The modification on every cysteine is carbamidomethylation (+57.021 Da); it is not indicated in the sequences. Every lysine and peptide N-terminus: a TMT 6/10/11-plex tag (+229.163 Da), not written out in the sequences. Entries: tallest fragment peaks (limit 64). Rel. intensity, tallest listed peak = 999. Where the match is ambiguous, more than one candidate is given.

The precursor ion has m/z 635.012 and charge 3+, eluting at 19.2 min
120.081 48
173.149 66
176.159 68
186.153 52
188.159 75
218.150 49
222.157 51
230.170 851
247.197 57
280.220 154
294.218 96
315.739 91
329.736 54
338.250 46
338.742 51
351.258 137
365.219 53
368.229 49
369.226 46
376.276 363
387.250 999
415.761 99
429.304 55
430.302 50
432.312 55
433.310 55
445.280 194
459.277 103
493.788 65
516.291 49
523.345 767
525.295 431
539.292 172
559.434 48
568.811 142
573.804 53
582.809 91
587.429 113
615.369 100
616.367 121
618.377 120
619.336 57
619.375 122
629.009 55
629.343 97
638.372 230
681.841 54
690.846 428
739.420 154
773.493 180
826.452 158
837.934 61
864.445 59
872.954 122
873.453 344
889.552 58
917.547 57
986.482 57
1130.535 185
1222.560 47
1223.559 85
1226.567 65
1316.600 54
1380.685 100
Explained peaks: 120.081 imm F, 230.170 cleaved tag, 294.218 b_1++, 329.736 b_2++, 376.276 y_1, 387.250 b_3++, 415.761 b_4++, 459.277 b_5++, 523.345 y_2, 539.292 b_6++, 559.434 a_1, 573.804 b_7-H2O++, 582.809 b_7++, 587.429 b_1, 629.009 prec-H2O+++, 629.343 prec-NH3+++, 638.372 y_3, 681.841 b_9-H2O++, 690.846 b_9++, 739.420 y_4, 773.493 b_3, 826.452 y_5, 889.552 a_5, 917.547 b_5, 986.482 y_6, 1130.535 y_8, 1316.600 y_10, 1380.685 b_9
Putative IDs:
1) KADGSCSTDFK | 0.99
Calculated mass: 1902.0125 Da | Matched intensity: 62% | Bonds covered: 10 of 10 | Source protein: Inositol-trisphosphate 3-kinase A (Itpka, P17105) | Residues: 335-345 | Protein's organism: Rattus norvegicus | Order not fixed by the main ion series: none

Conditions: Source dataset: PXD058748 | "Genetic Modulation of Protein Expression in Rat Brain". The specimen is from Rattus norvegicus. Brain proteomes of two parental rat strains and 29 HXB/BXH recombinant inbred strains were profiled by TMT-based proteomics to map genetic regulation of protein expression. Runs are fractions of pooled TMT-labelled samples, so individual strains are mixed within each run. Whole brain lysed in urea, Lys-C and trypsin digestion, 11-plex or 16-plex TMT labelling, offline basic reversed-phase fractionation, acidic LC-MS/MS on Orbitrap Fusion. Sample details: material: whole brain. Digested with trypsin. MS instrument: Orbitrap Fusion | fragmentation: HCD.